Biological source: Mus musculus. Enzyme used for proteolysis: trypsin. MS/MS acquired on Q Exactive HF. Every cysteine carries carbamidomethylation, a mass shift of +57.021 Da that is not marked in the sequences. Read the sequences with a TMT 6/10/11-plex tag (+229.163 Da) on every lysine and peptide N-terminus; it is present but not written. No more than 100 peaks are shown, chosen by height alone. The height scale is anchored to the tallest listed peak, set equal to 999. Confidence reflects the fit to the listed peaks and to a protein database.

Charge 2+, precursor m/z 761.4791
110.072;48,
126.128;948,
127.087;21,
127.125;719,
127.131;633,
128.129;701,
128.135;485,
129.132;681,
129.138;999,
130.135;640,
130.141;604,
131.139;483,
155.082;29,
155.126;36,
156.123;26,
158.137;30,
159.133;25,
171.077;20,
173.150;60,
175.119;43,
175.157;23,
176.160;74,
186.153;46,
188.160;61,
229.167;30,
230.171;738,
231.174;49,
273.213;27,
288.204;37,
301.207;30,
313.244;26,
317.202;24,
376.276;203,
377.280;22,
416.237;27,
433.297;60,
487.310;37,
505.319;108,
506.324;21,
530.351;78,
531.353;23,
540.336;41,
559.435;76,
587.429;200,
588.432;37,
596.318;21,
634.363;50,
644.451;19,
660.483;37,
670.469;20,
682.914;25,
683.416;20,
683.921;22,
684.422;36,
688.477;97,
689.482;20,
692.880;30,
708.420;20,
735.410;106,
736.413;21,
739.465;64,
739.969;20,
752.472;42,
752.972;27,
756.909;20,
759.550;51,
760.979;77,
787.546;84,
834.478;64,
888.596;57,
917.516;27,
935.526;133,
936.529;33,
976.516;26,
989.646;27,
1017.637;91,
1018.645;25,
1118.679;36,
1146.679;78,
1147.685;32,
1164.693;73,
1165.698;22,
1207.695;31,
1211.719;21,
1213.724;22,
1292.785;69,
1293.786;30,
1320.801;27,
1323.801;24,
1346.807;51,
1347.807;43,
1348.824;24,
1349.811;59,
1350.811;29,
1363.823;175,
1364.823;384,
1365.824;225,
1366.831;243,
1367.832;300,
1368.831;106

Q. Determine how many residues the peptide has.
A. 7 residues.

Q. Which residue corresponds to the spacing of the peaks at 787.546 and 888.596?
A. Observed difference: 101.050. Matching residue: threonine (T). Residue mass: 101.048.

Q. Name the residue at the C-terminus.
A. Lysine (K).

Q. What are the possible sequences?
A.
- KTVTEEK, 99%

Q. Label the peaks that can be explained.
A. 126.128 [reporter ion]; 127.125 [reporter ion]; 127.131 [reporter ion]; 128.129 [reporter ion]; 128.135 [reporter ion]; 129.132 [reporter ion]; 129.138 [reporter ion]; 130.135 [reporter ion]; 130.141 [reporter ion]; 131.139 [reporter ion]; 230.171 [tag ion]; 231.174 [tag ion isotope]; 376.276 [y1+]; 377.280 [y1+ isotope]; 487.310 [y2-H2O+]; 505.319 [y2+]; 506.324 [y2+ isotope]; 559.435 [a1+]; 587.429 [b1+]; 588.432 [b1+ isotope]; 634.363 [y3+]; 660.483 [a2+]; 670.469 [b2-H2O+]; 688.477 [b2+]; 689.482 [b2+ isotope]; 735.410 [y4+]; 736.413 [y4+ isotope]; 752.472 [precursor-H2O++]; 752.972 [precursor-H2O++ isotope]; 759.550 [a3+]; 787.546 [b3+]; 834.478 [y5+]; 888.596 [b4+]; 917.516 [y6-H2O+]; 935.526 [y6+]; 936.529 [y6+ isotope]; 989.646 [a5+]; 1017.637 [b5+]; 1018.645 [b5+ isotope]; 1118.679 [a6+]; 1146.679 [b6+]; 1147.685 [b6+ isotope]

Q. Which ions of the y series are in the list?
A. y1, y2, y3, y4, y5 and y6.

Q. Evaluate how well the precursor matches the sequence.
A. The computed m/z is 761.4764; the error is therefore +3.5 ppm.

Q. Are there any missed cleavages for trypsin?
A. Cleavage did not occur after K1; the total is 1.